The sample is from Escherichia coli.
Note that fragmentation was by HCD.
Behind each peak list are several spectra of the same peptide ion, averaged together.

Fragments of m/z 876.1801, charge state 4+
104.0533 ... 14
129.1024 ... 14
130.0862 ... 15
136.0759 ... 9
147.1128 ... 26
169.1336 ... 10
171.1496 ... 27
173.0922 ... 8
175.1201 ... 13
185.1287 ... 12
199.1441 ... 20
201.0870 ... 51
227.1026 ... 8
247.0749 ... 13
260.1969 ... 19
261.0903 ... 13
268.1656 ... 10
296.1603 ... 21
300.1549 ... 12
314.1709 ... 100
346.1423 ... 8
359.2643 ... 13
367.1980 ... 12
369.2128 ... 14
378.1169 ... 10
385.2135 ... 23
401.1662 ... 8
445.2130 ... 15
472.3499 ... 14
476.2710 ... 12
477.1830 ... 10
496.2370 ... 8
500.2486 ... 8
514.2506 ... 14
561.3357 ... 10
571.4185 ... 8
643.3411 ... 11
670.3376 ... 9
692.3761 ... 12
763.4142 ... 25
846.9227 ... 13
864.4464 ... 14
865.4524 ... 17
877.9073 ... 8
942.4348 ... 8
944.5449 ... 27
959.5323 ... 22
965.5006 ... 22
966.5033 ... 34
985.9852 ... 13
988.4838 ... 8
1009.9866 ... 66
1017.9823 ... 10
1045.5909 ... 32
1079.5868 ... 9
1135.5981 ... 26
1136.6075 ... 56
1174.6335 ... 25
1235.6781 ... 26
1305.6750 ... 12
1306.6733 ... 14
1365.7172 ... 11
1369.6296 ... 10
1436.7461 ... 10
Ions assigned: 147.1128 [y1]; 260.1969 [y2]; 359.2643 [y3]; 472.3499 [y4]; 571.4185 [y5]; 944.5449 [y9]; 1045.5909 [y10]; 1174.6335 [y11]; 1305.6750 [y12]; 129.1024 [y1-H2O]; 130.0862 [y1-NH3]; 104.0533 [imm M]; 136.0759 [imm Y]; 1306.6733 [y12 M+1]
Candidate: LMGC[Carbamidomethyl]QVVTTEGYDLGKVVDMMETGSNDVLVIK
Assignment confidence: probable
Modified residues: carbamidomethylation on C4
Monoisotopic mass: 3500.6911 Da
Matched intensity: 21%
Protein match: Ribosome maturation factor RimM (rimM, P0A7X6)
Position in protein: 111-142
Taxon: Escherichia coli
Order taken from the database: L1-M20, G24-D27